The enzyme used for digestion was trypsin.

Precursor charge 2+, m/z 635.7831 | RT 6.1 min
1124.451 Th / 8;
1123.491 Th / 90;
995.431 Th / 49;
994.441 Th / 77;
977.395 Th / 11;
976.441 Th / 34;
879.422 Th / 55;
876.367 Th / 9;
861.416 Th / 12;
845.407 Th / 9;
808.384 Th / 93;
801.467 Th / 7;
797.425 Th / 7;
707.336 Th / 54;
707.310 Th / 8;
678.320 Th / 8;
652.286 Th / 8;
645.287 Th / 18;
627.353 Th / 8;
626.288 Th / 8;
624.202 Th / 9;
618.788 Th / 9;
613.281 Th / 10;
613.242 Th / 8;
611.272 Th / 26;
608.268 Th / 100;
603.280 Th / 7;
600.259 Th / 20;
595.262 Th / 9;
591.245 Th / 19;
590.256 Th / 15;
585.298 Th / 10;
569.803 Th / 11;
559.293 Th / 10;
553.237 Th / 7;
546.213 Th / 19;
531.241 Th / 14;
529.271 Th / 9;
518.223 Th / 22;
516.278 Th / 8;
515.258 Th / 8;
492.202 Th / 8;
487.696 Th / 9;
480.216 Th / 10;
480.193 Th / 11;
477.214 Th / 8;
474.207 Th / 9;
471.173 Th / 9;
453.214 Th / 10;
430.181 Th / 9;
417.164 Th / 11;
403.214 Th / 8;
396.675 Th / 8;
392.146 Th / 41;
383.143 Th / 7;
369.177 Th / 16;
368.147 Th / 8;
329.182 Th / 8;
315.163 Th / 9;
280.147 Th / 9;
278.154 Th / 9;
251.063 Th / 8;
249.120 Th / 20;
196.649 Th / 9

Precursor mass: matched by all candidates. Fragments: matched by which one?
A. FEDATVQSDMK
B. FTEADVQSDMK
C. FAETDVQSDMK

A, FEDATVQSDMK.

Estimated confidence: very strong
Fragment matches: 249.12 [a2] | 278.15 [y2] | 315.16 [int(VQS)] | 329.18 [int(TVQ)] | 392.15 [b3] | 480.22 [y4] | 546.21 [b5-18] | 553.24 [y10-18(2+)] | 590.26 [y5-18] | 591.25 [y5-17] | 608.27 [y5] | 645.29 [b6-18] | 707.34 [y6] | 808.38 [y7] | 861.42 [y8-18] | 879.42 [y8] | 976.44 [y9-18] | 994.44 [y9] | 1123.49 [y10] | 1124.45 [b10]